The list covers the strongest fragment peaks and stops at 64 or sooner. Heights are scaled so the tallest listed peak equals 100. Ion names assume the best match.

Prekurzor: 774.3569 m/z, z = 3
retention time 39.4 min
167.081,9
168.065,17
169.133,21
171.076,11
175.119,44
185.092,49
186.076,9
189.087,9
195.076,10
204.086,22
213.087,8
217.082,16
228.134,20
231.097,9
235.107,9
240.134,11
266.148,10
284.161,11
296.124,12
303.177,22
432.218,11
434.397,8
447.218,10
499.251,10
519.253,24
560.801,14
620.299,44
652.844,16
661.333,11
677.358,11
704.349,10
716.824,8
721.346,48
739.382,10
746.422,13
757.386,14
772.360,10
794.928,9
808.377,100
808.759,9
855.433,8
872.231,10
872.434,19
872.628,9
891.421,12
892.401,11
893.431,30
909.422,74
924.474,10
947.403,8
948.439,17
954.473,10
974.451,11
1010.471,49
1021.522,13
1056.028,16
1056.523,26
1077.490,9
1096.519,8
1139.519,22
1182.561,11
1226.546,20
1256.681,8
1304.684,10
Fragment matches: 175.119 [y_1] | 303.177 [y_2] | 432.218 [y_3] | 519.253 [y_4] | 620.299 [y_5] | 721.346 [y_6] | 808.377 [y_7] | 909.422 [y_8] | 1010.471 [y_9] | 1139.519 [y_10] | 1226.546 [y_11] | 228.134 [b_2] | 948.439 [b_8] | 891.421 [y_8-18] | 892.401 [y_8-17] | 1077.490 [b_9-18] | 171.076 [int(ST-18)] | 189.087 [int(ST)] | 213.087 [int(TE-18)] | 217.082 [int(SE)] | 231.097 [int(TE)] | 235.107 [int(FS)]
Proposed sequence: LNQM(+15.99)KSTEFSETTSTTSEQR
Assignment confidence: 0.99
Modified residues: oxidation on M4
Molecular formula: C93H153N27O40S
Error: -0.0 ppm
Explained intensity: 52%
Protein match: Clathrin assembly protein AP180 (AP180, Q9U6M6)

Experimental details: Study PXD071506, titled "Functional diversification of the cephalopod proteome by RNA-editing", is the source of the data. Species in the dataset: Homo sapiens and Doryteuthis pealeii. The proteins were cleaved with trypsin. Recorded with HCD fragmentation (instrument: Orbitrap Exploris 480).